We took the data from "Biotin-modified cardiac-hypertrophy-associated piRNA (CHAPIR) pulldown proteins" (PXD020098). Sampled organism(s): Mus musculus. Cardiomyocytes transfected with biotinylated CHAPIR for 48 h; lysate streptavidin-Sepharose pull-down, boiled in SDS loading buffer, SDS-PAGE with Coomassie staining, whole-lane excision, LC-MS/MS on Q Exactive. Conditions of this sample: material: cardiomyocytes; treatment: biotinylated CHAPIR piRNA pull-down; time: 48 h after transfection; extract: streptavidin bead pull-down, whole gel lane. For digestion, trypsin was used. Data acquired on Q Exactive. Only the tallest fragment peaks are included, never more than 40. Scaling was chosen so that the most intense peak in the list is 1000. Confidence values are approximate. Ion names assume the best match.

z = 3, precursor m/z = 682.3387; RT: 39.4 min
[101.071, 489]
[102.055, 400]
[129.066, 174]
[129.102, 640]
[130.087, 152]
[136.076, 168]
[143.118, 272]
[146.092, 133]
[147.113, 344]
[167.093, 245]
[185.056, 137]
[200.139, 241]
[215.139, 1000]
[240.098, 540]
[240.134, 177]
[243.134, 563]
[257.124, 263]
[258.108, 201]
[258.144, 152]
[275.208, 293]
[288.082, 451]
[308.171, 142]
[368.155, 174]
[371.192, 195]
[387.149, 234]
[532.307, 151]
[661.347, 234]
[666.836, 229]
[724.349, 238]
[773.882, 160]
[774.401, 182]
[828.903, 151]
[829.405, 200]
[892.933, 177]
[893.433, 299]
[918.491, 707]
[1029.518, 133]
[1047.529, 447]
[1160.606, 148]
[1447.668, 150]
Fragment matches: 101.071 [immonium Q] | 102.055 [immonium E] | 129.102 [y1-H2O] | 130.087 [y1-NH3] | 147.113 [y1] | 215.139 [a2] | 240.098 [int(EQ-H2O)] | 243.134 [b2] | 257.124 [int(QQ)] | 258.108 [int(EQ)] | 258.144 [y4-NH3++] | 275.208 [y2] | 288.082 [int(DD[+57.0215])] | 371.192 [b3] | 387.149 [int(VDD[+57.0215])] | 532.307 [y4] | 661.347 [y5] | 666.836 [y11++] | 724.349 [y12++] | 773.882 [y13++] | 828.903 [y14-H2O++] | 829.405 [y14-NH3++] | 892.933 [y15-H2O++] | 893.433 [y15-NH3++] | 918.491 [y8] | 1029.518 [y9-H2O] | 1047.529 [y9] | 1160.606 [y10]
Candidate: LEQQVDD[+57.0215]LEGSLEQEKK [likely]; alternatively LEQQVD[+57.0215]DLEGSLEQEKK [unlikely]
Observed mass: 2043.994 Da